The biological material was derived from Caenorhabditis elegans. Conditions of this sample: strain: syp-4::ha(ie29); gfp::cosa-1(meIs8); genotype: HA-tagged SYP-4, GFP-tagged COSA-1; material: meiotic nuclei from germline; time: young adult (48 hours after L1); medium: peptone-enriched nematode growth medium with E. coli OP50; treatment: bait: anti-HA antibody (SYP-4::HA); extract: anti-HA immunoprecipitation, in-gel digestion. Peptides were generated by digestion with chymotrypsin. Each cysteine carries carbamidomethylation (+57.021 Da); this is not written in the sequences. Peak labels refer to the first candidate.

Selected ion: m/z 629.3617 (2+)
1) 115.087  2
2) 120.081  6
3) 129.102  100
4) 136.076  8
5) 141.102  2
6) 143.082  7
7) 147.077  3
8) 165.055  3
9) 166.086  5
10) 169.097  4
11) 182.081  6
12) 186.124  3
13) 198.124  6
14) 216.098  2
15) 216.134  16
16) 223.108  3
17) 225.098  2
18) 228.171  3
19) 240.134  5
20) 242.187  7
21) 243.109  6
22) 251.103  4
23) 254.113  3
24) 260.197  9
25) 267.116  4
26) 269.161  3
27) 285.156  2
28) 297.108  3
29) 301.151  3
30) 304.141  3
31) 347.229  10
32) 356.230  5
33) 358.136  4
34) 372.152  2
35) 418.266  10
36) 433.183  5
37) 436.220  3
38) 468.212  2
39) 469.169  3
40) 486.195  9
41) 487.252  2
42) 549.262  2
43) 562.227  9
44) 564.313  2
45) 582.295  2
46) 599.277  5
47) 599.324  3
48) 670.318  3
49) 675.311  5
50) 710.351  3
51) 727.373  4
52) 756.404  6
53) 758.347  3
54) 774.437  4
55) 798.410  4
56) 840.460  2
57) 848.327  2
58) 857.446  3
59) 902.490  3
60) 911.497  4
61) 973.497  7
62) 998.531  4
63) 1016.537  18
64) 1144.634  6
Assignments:
242.187 b2
260.197 y2
347.229 y3
356.230 b3
358.136 internal NQD
372.152 internal QDQ
418.266 y4
486.195 internal NQDQ
710.351 b6-NH3
727.373 b6
774.437 y7
840.460 b7
902.490 y8
911.497 b8
998.531 b9
1016.537 y9
1144.634 y10
Assignment: LKNQDQIASKL - high
Modifications: none
Molecular formula: C54H96N16O18
Theoretical neutral mass: 1256.7089 Da
Mass error: -0.0 ppm
Matched intensity: 27%
Backbone bonds with an ion: 8 of 10
Organism: Caenorhabditis elegans